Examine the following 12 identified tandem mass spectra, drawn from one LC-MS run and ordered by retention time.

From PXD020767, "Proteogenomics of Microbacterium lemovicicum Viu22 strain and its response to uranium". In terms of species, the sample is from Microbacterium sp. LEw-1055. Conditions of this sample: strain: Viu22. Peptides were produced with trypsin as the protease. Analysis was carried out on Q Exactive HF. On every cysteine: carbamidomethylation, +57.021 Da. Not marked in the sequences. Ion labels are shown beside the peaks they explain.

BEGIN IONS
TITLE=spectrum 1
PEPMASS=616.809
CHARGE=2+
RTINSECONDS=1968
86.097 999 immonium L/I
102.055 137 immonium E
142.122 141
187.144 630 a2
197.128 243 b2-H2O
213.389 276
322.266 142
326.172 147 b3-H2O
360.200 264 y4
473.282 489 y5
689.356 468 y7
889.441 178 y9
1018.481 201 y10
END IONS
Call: LTEAETDIGAGR
Match confidence: 0.90
Alternatives: -

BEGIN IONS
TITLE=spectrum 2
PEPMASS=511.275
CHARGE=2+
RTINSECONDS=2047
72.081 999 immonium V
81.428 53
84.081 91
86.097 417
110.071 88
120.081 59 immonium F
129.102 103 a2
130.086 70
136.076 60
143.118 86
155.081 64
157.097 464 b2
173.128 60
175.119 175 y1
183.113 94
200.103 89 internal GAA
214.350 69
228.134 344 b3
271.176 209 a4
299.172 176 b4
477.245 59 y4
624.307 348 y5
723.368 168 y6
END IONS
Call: VGAAVFTSNR
Match confidence: 0.99
Alternatives: -

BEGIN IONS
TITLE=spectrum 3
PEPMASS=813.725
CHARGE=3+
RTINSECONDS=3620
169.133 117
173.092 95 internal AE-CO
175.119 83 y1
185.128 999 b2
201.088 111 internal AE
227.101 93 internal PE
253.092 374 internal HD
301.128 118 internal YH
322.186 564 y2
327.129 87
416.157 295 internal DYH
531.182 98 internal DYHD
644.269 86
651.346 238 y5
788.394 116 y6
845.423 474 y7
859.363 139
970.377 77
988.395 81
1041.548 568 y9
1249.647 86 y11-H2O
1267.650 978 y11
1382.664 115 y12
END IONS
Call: IAEGGTLDYHDPEPVGHSIEFR
Match confidence: 0.90
Alternatives: -

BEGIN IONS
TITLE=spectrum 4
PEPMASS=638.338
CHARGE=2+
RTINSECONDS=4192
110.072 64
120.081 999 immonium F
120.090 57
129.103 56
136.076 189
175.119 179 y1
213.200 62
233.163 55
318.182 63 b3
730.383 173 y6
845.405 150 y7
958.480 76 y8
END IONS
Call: LGFLDGQIQER
Match confidence: 0.90
Alternatives: -

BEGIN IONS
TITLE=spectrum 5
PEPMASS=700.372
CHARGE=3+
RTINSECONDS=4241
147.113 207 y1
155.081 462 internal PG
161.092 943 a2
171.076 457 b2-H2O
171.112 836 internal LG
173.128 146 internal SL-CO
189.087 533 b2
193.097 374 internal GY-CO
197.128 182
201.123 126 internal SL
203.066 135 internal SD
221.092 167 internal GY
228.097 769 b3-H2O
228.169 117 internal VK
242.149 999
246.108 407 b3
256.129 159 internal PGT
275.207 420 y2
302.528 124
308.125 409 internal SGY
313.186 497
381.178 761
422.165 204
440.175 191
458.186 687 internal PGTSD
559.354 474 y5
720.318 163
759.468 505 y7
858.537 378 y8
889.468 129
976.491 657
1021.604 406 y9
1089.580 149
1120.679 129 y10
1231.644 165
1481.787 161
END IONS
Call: TSGYLPGTSDVYVSLGQVKK
Match confidence: 0.90
Alternatives: -

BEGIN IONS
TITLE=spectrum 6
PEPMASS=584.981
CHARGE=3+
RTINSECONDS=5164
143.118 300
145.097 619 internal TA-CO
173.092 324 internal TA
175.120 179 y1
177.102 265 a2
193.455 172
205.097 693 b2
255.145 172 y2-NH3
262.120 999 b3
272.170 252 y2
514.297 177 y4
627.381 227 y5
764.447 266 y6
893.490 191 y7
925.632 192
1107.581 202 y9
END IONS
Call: FGGLTAVDVEHLEIPR
Match confidence: 0.99
Alternatives: -

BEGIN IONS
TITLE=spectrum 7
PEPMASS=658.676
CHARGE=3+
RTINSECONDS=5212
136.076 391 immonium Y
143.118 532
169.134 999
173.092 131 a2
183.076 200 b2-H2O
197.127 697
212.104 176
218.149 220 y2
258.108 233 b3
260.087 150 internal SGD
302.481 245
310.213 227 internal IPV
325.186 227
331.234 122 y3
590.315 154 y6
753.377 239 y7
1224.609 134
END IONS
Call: EAGIPVIADGGLQYSGDIAK
Match confidence: 0.90
Alternatives: -

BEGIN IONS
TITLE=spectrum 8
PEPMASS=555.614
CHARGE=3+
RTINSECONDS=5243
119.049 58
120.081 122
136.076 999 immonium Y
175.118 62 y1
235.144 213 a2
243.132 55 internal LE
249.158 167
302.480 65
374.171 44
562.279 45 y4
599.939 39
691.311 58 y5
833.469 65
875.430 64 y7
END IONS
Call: YVDGILEALEYSHR
Match confidence: 0.90
Alternatives: -

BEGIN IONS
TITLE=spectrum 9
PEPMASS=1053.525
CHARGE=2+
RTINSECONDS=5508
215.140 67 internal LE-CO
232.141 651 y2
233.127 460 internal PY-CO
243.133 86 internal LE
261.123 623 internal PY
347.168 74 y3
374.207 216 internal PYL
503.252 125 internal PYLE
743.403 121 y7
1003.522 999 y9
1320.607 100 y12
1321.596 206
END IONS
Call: VAPYLELDSDPYPTVVDGR
Match confidence: 0.90
Alternatives: -

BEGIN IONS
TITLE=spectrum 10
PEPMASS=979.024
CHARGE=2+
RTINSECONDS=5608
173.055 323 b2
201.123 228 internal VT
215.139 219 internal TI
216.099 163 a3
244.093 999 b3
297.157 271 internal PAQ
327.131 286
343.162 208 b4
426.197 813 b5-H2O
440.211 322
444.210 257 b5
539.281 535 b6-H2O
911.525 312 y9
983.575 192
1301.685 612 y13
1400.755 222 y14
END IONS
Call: DGAVTIVGFDAGPAQVQALK
Match confidence: 0.90
Alternatives: -

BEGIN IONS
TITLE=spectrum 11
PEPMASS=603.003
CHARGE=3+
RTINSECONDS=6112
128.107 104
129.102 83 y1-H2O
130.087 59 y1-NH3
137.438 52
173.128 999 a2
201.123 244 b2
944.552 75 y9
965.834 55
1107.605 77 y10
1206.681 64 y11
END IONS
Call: SIAESIVYTALRGVEAK
Match confidence: 0.90
Alternatives: -

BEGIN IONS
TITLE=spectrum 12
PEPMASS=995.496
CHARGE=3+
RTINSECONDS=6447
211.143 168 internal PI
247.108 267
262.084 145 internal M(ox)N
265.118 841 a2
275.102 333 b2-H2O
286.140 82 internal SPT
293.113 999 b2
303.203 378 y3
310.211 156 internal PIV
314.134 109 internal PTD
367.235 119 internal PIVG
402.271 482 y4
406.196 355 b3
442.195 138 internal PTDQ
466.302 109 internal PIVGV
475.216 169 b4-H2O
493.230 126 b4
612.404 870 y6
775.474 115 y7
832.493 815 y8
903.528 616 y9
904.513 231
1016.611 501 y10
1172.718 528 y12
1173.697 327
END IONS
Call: EYISPTDQGFQDAM(ox)NVGVLAGYPIVGVK
Match confidence: 0.90
Alternatives: -